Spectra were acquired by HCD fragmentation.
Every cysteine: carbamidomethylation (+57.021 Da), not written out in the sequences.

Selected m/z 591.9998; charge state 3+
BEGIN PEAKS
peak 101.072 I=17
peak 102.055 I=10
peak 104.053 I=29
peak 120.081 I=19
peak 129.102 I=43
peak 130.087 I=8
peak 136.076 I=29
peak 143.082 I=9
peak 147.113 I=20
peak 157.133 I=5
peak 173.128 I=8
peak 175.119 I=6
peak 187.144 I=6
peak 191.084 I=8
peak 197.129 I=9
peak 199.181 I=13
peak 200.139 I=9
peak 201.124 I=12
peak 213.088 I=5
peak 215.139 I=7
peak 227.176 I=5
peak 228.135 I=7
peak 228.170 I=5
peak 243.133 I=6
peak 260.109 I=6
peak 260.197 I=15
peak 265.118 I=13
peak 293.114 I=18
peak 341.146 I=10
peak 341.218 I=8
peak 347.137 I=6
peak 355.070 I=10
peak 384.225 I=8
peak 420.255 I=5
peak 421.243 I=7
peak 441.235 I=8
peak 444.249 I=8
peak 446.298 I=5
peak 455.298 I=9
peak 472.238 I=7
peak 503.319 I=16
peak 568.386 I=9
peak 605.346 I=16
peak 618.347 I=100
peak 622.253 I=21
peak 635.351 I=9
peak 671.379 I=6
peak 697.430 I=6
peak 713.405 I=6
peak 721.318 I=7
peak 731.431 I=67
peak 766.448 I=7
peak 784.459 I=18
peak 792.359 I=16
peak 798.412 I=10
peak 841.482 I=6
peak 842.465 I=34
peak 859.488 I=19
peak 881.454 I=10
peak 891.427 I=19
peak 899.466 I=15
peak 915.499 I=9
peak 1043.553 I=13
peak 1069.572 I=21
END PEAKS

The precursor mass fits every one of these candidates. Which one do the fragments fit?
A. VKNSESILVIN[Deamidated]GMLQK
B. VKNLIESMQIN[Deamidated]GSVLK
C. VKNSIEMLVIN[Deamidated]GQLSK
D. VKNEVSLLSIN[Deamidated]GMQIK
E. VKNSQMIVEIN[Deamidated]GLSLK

Select B (VKNLIESMQIN[Deamidated]GSVLK). Matched b and y ions by option: 2 for A, 14 for B, 5 for C, 3 for D and 3 for E.

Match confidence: 0.99
Ion assignments:
y1	147.113
y2	260.197
y4	446.298
y5	503.319
y6	618.347
y7	731.431
y8	859.488
b2	228.170
b4	455.298
b5	568.386
b6	697.430
b7	784.459
b8	915.499
b9	1043.553
y1-H2O	129.102
y1-NH3	130.087
y4-NH3^2+	215.139
y8-H2O	841.482
y8-NH3	842.465
y8-H2O^2+	421.243
b7-H2O	766.448
LI-CO internal	199.181
NL-CO internal	200.139
LI internal	227.176
NL internal	228.135
IE internal	243.133
MQ internal	260.109
NLI internal	341.218
SMQ internal	347.137
imm(Q)	101.072
imm(E)	102.055
imm(M)	104.053